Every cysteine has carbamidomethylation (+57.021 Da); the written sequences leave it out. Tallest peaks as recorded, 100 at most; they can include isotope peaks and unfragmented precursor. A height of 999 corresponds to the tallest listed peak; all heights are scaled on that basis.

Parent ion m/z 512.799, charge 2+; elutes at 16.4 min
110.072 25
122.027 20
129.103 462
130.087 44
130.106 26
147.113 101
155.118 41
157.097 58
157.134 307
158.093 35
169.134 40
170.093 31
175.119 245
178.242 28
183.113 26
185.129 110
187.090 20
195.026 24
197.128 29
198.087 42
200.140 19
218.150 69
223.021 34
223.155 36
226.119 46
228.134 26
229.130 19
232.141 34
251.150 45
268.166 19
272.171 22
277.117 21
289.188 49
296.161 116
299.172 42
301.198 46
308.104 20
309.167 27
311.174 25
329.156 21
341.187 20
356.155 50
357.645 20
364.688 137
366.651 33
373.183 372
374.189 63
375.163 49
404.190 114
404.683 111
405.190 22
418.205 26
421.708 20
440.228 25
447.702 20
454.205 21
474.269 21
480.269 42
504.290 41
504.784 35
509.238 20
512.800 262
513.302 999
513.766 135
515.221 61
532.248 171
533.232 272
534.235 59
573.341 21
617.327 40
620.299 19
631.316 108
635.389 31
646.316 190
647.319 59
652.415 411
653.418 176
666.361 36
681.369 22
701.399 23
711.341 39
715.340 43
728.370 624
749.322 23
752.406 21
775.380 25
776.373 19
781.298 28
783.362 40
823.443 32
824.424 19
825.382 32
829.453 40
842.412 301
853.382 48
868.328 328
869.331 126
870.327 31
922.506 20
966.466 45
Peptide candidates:
#1 RTDPPVLAR | high
Modifications: none
Monoisotopic mass: 1023.5825 Da
Intensity explained: 20%
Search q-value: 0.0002
Precursor neutral mass: 1023.583 Da
Order not fixed by the main ion series: R1-D3, P4-V6, L7-A8
Peak annotations:
- y6, 652.42
- b3, 373.18
- parent^2, 512.80
- y1, 175.12
- y6+i, 653.42
- b3+i, 374.19
- b3-17, 356.16
- parent-17^2, 504.29
- b6, 666.36
- y1-17, 158.09
- y6-17, 635.39
- y2-17, 229.13
Likely co-fragmented peptide: ARPDIQAAVHAHPR [z=3] - y2 272.17, b4 440.23, y4 480.27, y5 617.33, b6 681.37, b7 752.41, b8 823.44, b9 922.51

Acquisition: Sample source (organism): Moorella thermoacetica ATCC 39073. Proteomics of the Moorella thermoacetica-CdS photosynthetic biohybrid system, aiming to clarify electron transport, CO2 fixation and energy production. Conditions of this sample: strain: ATCC 39073. Proteolysis was carried out with trypsin. MS2 spectra: HCD, acquired on Orbitrap Fusion Lumos.